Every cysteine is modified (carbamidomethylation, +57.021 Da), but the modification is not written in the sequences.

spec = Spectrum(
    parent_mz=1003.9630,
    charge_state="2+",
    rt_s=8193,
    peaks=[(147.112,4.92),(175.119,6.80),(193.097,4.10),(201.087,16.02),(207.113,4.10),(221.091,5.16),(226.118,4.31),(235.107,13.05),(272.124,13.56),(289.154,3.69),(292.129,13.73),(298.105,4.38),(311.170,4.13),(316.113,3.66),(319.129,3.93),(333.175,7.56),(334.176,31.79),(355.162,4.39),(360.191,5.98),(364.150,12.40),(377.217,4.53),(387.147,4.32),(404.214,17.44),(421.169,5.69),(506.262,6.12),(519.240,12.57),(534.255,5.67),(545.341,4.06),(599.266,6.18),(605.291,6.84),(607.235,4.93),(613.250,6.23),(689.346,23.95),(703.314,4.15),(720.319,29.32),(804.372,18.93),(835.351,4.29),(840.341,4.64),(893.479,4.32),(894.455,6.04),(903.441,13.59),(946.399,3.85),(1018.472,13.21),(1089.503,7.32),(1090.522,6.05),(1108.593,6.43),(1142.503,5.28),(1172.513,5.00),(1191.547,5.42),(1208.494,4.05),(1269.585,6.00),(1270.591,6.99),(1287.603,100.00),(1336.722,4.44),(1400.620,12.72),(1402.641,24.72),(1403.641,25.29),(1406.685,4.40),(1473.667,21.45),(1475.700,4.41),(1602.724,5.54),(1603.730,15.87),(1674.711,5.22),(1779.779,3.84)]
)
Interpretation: LGYAEADPTADVDGLDAADK
Conf.: secure
Molecular formula: C85H131N21O35
Calculated mass: 2005.9116 Da
Bond coverage: 14 of 19
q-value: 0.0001
Neutral mass: 2005.911 Da
Peak labels: 147.112 y(1), 333.175 y(3), 404.214 y(4), 519.240 y(5), 689.346 y(7), 804.372 y(8), 903.441 y(9), 1018.472 y(10), 1089.503 y(11), 1287.603 y(13), 1402.641 y(14), 1473.667 y(15), 1602.724 y(16), 334.176 b(3), 534.255 b(5), 605.291 b(6), 720.319 b(7), 1269.585 y(13)-H2O, 506.262 a(5), 193.097 GY-CO internal, 201.087 AE internal, 207.113 YA-CO internal, 221.091 GY internal, 235.107 YA internal, 272.124 AEA internal, 292.129 GYA internal, 298.105 EAD-H2O internal, 316.113 EAD internal, 364.150 YAE internal, 421.169 GYAE internal, 599.266 PTADVD internal, 1270.591 y(13)-H2O M+1, 1403.641 y(14) M+1

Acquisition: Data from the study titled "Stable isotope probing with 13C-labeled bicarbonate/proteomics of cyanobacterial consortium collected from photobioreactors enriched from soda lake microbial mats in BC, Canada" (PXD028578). Recorded for this sample: organism: cyanobacterial consortium (Candidatus Phormidium alkaliphilum with heterotrophic bacteria); material: cell pellet; treatment: 13C-bicarbonate (2% 13C); setting: stirred photobioreactor, 16:8 h light:dark. Enzymatic digestion was performed using trypsin. Data were collected with HCD fragmentation on Q Exactive.